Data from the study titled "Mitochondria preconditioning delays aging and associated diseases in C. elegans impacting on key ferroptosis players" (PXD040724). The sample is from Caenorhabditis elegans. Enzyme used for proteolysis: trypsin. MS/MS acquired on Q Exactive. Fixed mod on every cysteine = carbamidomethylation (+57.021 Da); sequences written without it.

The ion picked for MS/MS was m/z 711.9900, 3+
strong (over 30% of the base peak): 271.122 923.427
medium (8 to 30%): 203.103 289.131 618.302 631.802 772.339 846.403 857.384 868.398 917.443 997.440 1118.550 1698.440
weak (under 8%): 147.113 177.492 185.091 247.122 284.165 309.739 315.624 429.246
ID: CKPLEEDHKETLDFCGR
Est. probability: 0.90
Modified residues: only the fixed ones; Elemental formula: C89H140N26O31S2; Calculated mass: 2132.9619 Da; Precursor error: -6.4 ppm; Share of listed intensity explained: 59%; Bonds covered: 4 of 16; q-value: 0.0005; Protein: T20D4.11-like domain-containing protein (CELE_D1086.3, O17725); Position in protein: 87-103; Protein's organism: Caenorhabditis elegans
Peaks accounted for: 868.398 y7, 997.440 y8, 631.802 y10^2+, 923.427 y15^2+, 289.131 b2, 271.122 b2-18